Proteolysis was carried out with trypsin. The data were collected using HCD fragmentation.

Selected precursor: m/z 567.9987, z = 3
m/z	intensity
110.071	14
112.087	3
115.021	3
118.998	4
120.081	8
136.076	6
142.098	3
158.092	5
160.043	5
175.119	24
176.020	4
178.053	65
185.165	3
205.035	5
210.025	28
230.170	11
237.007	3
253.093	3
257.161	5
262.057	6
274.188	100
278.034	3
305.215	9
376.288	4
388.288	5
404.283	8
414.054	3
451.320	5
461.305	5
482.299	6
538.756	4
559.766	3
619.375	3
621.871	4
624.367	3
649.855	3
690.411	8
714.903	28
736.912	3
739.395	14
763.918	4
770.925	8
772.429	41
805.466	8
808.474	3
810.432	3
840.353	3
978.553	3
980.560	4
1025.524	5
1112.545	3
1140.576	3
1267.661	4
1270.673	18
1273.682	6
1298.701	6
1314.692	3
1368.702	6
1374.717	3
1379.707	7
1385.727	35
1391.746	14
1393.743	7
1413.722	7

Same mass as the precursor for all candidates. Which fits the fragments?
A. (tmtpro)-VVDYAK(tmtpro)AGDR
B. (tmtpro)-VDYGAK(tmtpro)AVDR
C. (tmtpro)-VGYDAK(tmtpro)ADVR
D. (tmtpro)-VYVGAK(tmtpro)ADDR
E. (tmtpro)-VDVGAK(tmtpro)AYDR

Candidate C: (tmtpro)-VGYDAK(tmtpro)ADVR. The b and y ion matches total 4 for A, 8 for B, 12 for C, 4 for D and 4 for E.

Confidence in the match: confident, 99%
Annotation: 112.087 -> Imm-R-NH3, 136.076 -> Imm-Y, 158.092 -> y1-NH3, 175.119 -> y1, 257.161 -> y2-NH3, 274.188 -> y2, 305.215 -> tag ion, 376.288 -> a1, 404.283 -> b1, 461.305 -> b2, 482.299 -> y6²⁺, 619.375 -> internal DAK(tmtpro), 621.871 -> b6²⁺, 624.367 -> b3, 649.855 -> y9²⁺, 690.411 -> internal DAK(tmtpro)A, 714.903 -> b8²⁺, 739.395 -> b4, 810.432 -> b5, 1298.701 -> y9